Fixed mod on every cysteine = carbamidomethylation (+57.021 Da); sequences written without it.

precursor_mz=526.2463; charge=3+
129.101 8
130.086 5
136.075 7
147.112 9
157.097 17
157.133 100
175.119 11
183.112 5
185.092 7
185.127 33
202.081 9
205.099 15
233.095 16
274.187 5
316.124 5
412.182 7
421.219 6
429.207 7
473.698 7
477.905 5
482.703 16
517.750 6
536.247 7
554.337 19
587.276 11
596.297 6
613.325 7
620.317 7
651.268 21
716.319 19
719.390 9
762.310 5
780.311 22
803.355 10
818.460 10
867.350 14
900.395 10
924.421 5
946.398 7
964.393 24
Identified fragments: 175.119 is y1, 274.187 is y2, 421.219 is y3, 536.247 is y4, 651.268 is y5, 780.311 is y6, 867.350 is y7, 964.393 is y8, 482.703 is y8²⁺, 185.127 is b2, 613.325 is b6, 587.276 is y5-CH4SO, 716.319 is y6-CH4SO, 762.310 is y6-H2O, 900.395 is y8-CH4SO, 946.398 is y8-H2O, 473.698 is y8-H2O²⁺, 596.297 is b6-NH3, 157.133 is a2, 157.097 is internal PS-CO, 185.092 is internal PS, 202.081 is internal SN, 316.124 is internal SNN, 429.207 is internal LSNN
Candidate: AILSNNPSEDDM[Oxidation]VR
How sure: firm
Theoretical neutral mass: 1575.7199 Da
Error: -1.8 ppm
Cleavages seen: 9 of 13
Protein match: Importin subunit alpha-2 (ima-2, P91276)
Protein positions: 95-108
Species: Caenorhabditis elegans
Observed mass: 1575.717 Da
Residues whose order the peaks leave open: A1-I2, L3-N6

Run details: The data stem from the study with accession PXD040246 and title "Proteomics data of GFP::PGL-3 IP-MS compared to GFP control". Taxon: Caenorhabditis elegans. Sample details: material: embryos; treatment: heat stress (26 °C); extract: GFP-Trap immunoprecipitation. Peptides were generated by digestion with trypsin. The spectra come from Orbitrap Exploris 480, and fragmentation was by HCD.